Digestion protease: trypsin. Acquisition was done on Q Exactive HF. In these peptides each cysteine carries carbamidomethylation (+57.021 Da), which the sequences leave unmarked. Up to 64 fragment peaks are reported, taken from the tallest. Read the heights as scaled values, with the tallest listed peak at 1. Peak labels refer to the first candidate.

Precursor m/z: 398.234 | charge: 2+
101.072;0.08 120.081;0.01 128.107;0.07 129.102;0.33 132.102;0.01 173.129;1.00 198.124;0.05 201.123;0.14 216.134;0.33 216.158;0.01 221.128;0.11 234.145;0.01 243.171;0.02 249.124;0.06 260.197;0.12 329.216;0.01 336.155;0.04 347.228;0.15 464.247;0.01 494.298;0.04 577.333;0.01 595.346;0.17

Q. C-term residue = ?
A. Leucine or isoleucine, L/I.

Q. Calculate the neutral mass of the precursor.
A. By the relation M = (m/z − 1.00728) × 2, M is 794.453 Da.

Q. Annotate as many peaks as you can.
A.
* 132.102 = y1 +L
* 260.197 = y2 +K
* 347.228 = y3 +S
* 494.298 = y4 +F
* 595.346 = y5 +T
* 201.123 = b2 +TV
* 243.171 = y2-NH3
* 329.216 = y3-H2O
* 577.333 = y5-H2O
* 173.129 = a2
* 198.124 = int. SK-H2O
* 216.134 = int. SK
* 221.128 = int. TF-CO
* 249.124 = int. TF
* 336.155 = int. TFS
* 464.247 = int. TFSK
* 120.081 = immonium F

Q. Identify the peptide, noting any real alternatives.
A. TVTFSKL - almost certain

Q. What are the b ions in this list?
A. b2.

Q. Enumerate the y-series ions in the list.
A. y1, y2, y3, y4 and y5.

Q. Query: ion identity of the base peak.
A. m/z 173.129 is due to a2, that is, the first 2 residues (TV), charge 1+, minus CO.